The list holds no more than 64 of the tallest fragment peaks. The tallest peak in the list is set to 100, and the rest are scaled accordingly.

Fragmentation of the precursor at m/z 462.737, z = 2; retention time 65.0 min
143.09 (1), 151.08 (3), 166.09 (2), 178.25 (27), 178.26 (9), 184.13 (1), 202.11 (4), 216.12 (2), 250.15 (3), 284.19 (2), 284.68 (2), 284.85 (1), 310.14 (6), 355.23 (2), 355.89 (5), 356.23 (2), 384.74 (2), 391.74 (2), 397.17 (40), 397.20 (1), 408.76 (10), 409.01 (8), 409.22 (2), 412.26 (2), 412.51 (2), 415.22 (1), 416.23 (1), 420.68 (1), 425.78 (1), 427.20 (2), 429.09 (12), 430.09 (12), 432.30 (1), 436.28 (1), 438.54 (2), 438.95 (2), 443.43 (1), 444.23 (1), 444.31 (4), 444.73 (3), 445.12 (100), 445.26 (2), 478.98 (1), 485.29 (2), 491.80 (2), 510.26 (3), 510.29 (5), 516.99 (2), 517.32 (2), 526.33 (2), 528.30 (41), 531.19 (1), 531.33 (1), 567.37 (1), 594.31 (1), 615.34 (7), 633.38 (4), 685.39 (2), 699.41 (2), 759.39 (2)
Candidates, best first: {"ETALLSSGF": 0.99}
Chemical formula: C41H65N9O15; Calculated mass: 923.4600 Da; Backbone bonds with an ion: 4 of 8; Order not shown by the fragments: E1-L4, S7-G8
Matched peaks: y1 166.09 | y3 310.14 | y4 397.17 | b4 415.22 | y5 510.26 | b5-H2O 510.29 | b5 528.30 | b6 615.34 | b8 759.39

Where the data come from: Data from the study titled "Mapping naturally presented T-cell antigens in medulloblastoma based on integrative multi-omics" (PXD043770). The material is from Homo sapiens. Sample details: material: brain tumor tissue; clinical group: medulloblastoma; extract: HLA class I immunoprecipitation (W6/32). The spectra come from peptides that were not subjected to protease digestion. Fragmentation was carried out by CID, with Orbitrap Fusion Lumos as the instrument.